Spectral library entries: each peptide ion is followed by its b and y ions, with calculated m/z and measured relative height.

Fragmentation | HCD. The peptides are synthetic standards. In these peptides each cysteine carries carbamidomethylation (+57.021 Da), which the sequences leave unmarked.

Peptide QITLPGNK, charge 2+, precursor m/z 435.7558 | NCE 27
147.113 3 y1
208.119 1 y4^2+
242.150 4 b2
261.156 4 y2
264.661 1 y5^2+
315.184 1 y6^2+
318.177 5 y3
343.198 1 b3
371.727 1 y7^2+
415.230 100 y4
456.282 1 b4
528.314 8 y5
629.362 32 y6
724.399 1 b7
742.446 2 y7

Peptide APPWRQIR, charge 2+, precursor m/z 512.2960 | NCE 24
169.097 41 b2
175.119 100 y1
428.251 37 y6^2+
476.777 38 y7^2+
849.473 67 b7
855.495 39 y6

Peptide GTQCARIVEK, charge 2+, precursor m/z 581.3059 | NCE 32
147.113 100 y1
159.076 11 b2
276.155 46 y2
438.242 7 y7^2+
502.271 57 y8^2+
552.795 24 y9^2+
674.304 31 b6
715.446 12 y6
787.388 37 b7
875.477 82 y7
886.456 73 b8
1003.535 31 y8
1015.499 86 b9

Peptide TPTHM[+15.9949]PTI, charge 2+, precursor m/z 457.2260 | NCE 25
132.102 27 y1
199.108 30 b2
233.150 20 y2
292.628 13 b5^2+
330.202 33 y3
341.155 21 b6^2+
391.679 100 b7^2+
406.702 80 y7^2+
437.214 12 b4
477.238 8 y4
584.250 51 b5
681.302 11 b6
715.344 23 y6
782.350 27 b7
812.397 15 y7

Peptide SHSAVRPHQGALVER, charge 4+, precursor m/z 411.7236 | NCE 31
175.119 37 y1
225.098 63 b2
304.162 53 y2
312.130 7 b3
319.672 7 b6^2+
334.174 20 b9^3+
353.181 56 b10^3+
376.860 12 b11^3+
403.230 100 y3
436.728 46 b8^2+
473.932 9 y13^3+
500.757 7 b9^2+
516.314 55 y4
529.268 53 b10^2+
564.786 38 b11^2+
587.351 19 y5
644.373 25 y6

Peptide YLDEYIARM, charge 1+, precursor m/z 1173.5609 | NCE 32
277.155 6 b2
306.159 6 y2
392.182 10 b3
521.224 31 b4
653.344 24 y5
684.288 21 b5
782.387 100 y6
897.413 11 y7
1024.510 22 b8